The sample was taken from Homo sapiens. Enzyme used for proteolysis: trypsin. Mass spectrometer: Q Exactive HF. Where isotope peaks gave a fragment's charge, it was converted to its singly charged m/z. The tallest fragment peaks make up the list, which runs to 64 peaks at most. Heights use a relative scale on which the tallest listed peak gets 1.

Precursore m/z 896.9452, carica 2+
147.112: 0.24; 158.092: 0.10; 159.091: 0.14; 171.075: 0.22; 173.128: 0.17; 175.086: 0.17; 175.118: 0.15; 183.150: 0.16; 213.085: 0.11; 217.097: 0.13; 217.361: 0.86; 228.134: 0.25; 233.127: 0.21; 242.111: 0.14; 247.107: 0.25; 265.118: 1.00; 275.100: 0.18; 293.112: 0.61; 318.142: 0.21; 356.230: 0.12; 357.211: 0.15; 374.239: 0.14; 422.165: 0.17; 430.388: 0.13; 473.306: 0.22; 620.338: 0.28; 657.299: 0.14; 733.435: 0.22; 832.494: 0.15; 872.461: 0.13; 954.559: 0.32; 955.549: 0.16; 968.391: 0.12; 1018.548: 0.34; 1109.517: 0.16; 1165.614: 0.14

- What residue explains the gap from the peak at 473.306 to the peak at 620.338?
  It works out to 147.032, which fits methionine (M) with oxidation (residue mass 147.035).

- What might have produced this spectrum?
  1. EYFSTFGEVLM[+15.9949]VQVK (99%)

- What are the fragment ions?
  147.112 y1, 228.134 internal VQ, 265.118 a2, 275.100 b2-H2O, 293.112 b2, 356.230 y3-H2O, 357.211 y3-NH3, 374.239 y3, 422.165 b3-H2O, 473.306 y4, 620.338 y5, 733.435 y6, 832.494 y7, 954.559 y9-CH4SO, 1018.548 y9, 1165.614 y10

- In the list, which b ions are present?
  b2.